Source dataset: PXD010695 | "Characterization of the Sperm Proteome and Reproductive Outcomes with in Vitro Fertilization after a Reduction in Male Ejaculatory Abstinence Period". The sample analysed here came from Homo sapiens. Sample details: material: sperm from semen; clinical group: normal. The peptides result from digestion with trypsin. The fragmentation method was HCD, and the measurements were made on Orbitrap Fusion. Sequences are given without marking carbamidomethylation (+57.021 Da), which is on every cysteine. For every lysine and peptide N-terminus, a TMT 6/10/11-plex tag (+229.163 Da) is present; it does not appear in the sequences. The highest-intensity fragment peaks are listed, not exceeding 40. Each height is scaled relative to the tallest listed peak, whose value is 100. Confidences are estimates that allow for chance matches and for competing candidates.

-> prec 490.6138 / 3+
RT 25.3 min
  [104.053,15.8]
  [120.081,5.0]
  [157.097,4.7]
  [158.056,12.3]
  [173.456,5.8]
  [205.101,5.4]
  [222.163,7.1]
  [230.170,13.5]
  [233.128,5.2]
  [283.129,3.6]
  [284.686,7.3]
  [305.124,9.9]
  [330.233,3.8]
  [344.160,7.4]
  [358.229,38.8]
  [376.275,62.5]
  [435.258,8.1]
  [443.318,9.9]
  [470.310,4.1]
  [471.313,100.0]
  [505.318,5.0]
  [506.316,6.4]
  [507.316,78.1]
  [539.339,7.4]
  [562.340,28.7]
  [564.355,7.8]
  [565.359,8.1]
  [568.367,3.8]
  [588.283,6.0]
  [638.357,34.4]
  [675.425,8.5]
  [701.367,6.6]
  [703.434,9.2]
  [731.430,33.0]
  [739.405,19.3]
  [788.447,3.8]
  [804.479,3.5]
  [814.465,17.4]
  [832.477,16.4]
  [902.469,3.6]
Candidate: QIPYTMMK [confident]
Modified residues: only the fixed ones
Intensity explained: 73%
From protein: Solute carrier family 25 member 3 (SLC25A3, Q00325)
Taxon: Homo sapiens
Stretches of unproven order: none
Explained peaks: 104.053: imm M, 230.170: whole tag, 330.233: a1, 358.229: b1, 376.275: y1, 443.318: a2, 471.313: b2, 507.316: y2, 568.367: b3, 638.357: y3, 703.434: a4, 731.430: b4, 739.405: y4, 804.479: a5, 814.465: b5-H2O, 832.477: b5, 902.469: y5